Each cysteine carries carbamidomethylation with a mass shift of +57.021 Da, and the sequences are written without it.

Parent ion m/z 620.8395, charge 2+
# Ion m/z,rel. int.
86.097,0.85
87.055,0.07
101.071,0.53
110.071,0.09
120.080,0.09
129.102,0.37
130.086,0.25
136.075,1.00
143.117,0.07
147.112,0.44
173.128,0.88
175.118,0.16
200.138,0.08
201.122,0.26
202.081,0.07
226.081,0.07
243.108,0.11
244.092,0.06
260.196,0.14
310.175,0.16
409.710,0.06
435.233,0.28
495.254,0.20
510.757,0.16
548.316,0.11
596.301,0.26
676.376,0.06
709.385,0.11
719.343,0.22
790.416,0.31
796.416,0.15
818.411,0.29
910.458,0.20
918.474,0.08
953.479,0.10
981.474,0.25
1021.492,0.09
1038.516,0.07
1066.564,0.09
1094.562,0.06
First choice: AREFTNVYIK
Probability: 90%
Also possible: none
Mods: none | Bonds covered: 4 of 9 | Protein match: Polyadenylate-binding protein (pabpc1a, A0A671V875) | Position in protein: 187-196 | Protein's organism: Sparus aurata | Order not fixed by the main ion series: A1-N6
Fragment annotation:
136.08,Y immonium
86.10,L/I immonium
147.11,y1
129.10,y1-18
790.42,a7
818.41,b7
130.09,y1-17
981.47,b8
719.34,b6
310.18,y5-17^2+
260.20,y2
953.48,a8
1066.56,a9
120.08,F immonium
87.06,N immonium
409.71,b7^2+
1094.56,b9
Likely interfering peptide: SLQNSLTGQYK (2+), giving b2 201.12, y4 495.25, y5 596.30, y6 709.39, y7 796.42, y8 910.46, y9 1038.52

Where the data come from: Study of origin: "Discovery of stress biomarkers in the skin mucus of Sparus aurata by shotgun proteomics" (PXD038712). This sample is of Sparus aurata origin. Sample details: material: skin mucus; treatment: hypoxia. Enzyme used for proteolysis: trypsin. Run on Q Exactive.